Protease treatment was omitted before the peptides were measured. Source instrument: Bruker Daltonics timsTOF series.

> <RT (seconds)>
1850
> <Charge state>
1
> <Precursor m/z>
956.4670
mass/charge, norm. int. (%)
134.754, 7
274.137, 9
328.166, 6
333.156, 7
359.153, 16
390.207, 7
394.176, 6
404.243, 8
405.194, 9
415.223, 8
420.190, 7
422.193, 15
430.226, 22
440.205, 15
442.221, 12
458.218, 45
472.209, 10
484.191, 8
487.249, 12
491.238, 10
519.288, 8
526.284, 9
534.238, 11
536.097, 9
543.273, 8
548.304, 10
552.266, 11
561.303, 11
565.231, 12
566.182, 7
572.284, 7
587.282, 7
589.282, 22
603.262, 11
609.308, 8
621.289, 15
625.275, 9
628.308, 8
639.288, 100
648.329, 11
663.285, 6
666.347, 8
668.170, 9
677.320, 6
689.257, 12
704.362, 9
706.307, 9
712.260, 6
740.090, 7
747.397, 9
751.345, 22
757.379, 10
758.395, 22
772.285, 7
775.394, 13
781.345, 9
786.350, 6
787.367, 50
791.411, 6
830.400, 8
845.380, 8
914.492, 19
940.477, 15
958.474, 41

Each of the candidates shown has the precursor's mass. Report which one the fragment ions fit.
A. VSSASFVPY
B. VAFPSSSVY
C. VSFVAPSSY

Choice B, VAFPSSSVY.

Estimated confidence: 99%
Marked peaks:
  274.14 int. SSV
  359.15 int. PSSS
  415.22 b4
  458.22 int. PSSSV
  589.28 b6
  621.29 y6-H2O
  639.29 y6
  747.40 a8
  757.38 b8-H2O
  775.39 b8
  786.35 y7